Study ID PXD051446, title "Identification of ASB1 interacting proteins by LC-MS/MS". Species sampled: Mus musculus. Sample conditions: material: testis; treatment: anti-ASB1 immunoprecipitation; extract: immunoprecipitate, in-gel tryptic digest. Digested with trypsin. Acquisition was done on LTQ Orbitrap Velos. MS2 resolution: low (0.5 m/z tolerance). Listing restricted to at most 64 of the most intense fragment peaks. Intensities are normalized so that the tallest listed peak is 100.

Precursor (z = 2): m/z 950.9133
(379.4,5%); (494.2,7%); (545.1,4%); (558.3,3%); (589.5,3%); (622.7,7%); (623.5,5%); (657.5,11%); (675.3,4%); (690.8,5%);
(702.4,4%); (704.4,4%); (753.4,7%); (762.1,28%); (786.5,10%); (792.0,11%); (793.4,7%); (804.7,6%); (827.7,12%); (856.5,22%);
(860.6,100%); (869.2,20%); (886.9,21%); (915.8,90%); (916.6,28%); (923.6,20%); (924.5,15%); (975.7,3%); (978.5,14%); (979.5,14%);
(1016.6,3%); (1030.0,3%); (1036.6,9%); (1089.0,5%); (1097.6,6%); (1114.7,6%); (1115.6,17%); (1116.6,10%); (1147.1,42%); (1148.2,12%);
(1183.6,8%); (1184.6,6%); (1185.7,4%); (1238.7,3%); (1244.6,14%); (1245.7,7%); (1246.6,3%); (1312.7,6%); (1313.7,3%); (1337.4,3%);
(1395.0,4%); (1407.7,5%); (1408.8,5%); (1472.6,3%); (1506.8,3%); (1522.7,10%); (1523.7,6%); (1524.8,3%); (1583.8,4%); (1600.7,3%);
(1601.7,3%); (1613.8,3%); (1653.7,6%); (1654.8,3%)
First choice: KGDQC[Carbamidomethyl]EFLHEYDMTK (confidence 99%)
Modified residues: carbamidomethylation on C5
Molecular formula: C81H121N21O28S2
Error: -0.6 ppm
Intensity explained: 43%
Bond coverage: 12 of 14
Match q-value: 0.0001
Species: Mus musculus
Precursor neutral mass: 1899.812 Da
Residues whose order the peaks leave open: G2-D3, T14-K15
Peak identities:
(379.4,5%) y3; (494.2,7%) y4; (545.1,4%) ?; (558.3,3%) ?; (589.5,3%) b5; (622.7,7%) ?; (623.5,5%) ?; (657.5,11%) y5; (675.3,4%) ?; (690.8,5%) ?;
(702.4,4%) ?; (704.4,4%) ?; (753.4,7%) ?; (762.1,28%) b12(2+); (786.5,10%) y6; (792.0,11%) y12-H2O(2+); (793.4,7%) ?; (804.7,6%) ?; (827.7,12%) b13(2+); (856.5,22%) ?;
(860.6,100%) ?; (869.2,20%) b14-H2O(2+); (886.9,21%) y14(2+); (915.8,90%) ?; (916.6,28%) ?; (923.6,20%) y7; (924.5,15%) y7 13C; (975.7,3%) ?; (978.5,14%) b8; (979.5,14%) ?;
(1016.6,3%) ?; (1030.0,3%) ?; (1036.6,9%) y8; (1089.0,5%) ?; (1097.6,6%) b9-H2O; (1114.7,6%) ?; (1115.6,17%) b9; (1116.6,10%) b9 13C; (1147.1,42%) ?; (1148.2,12%) ?;
(1183.6,8%) y9; (1184.6,6%) y9 13C; (1185.7,4%) ?; (1238.7,3%) ?; (1244.6,14%) b10; (1245.7,7%) b10 13C; (1246.6,3%) ?; (1312.7,6%) y10; (1313.7,3%) y10 13C; (1337.4,3%) ?;
(1395.0,4%) ?; (1407.7,5%) b11; (1408.8,5%) b11 13C; (1472.6,3%) y11; (1506.8,3%) ?; (1522.7,10%) b12; (1523.7,6%) b12 13C; (1524.8,3%) ?; (1583.8,4%) y12-NH3; (1600.7,3%) y12;
(1601.7,3%) y12 13C; (1613.8,3%) ?; (1653.7,6%) b13; (1654.8,3%) b13 13C